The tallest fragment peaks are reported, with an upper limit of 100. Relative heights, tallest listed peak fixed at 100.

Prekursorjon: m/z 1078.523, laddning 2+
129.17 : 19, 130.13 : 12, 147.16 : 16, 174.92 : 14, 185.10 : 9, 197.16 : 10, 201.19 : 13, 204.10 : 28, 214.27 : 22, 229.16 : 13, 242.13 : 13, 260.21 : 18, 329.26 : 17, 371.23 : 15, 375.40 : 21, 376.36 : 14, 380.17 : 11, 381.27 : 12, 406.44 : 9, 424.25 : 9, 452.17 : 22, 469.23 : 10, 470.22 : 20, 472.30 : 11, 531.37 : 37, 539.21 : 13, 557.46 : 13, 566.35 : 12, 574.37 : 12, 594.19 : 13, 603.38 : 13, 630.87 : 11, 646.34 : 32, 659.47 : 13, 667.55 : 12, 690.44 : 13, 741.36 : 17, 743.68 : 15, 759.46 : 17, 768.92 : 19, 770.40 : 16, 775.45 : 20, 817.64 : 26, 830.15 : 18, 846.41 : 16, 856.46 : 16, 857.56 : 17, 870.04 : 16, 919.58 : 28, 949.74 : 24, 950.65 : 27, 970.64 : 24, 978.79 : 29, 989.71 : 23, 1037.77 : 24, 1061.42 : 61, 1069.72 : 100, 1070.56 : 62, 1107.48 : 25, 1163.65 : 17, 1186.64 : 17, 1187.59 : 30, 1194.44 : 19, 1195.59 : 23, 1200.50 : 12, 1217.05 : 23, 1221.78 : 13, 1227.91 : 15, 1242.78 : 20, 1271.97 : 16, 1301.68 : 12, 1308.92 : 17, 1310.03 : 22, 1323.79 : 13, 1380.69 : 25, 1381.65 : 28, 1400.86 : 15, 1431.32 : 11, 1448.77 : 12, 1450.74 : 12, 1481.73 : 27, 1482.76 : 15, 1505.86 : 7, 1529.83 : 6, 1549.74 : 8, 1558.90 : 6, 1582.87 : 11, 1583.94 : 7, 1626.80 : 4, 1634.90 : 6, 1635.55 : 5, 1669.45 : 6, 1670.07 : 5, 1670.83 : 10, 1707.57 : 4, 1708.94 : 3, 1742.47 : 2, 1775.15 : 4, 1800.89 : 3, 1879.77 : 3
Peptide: QLSSASTTGESNFSIDGVDIK [99%]
Modifications: none
Theoretical neutral mass: 2155.0281 Da
Bonds covered: 14 of 20
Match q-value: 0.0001
Measured neutral mass: 2155.031 Da
Order not fixed by the main ion series: Q1-L2, S4-S6, E10-S11, G17-D19
Peak annotations: {"y1-H2O": 129.17, "y1": 147.16, "a2": 214.27, "b2": 242.13, "y2": 260.21, "b3": 329.26, "b5-H2O": 469.23, "b5-NH3": 470.22, "y5": 531.37, "b6": 574.37, "y6": 646.34, "y14^2 or y7-H2O": 741.36, "y7": 759.46, "y8": 846.41, "precursor-H2O^2": 1069.72, "y10": 1107.48, "b12": 1163.65, "y12": 1323.79, "y13": 1380.69, "y14": 1481.73, "y14+i": 1482.76, "y15": 1582.87, "y15+i": 1583.94, "b19-NH3": 1879.77}

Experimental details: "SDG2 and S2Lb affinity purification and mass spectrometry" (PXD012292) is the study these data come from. The sample derives from Arabidopsis thaliana. Recorded for this sample: material: seedlings; time: 10 days old. Protease for the digest: trypsin. Acquisition instrument: Orbitrap Fusion. Low-resolution MS/MS; allow 0.5 m/z on fragment masses.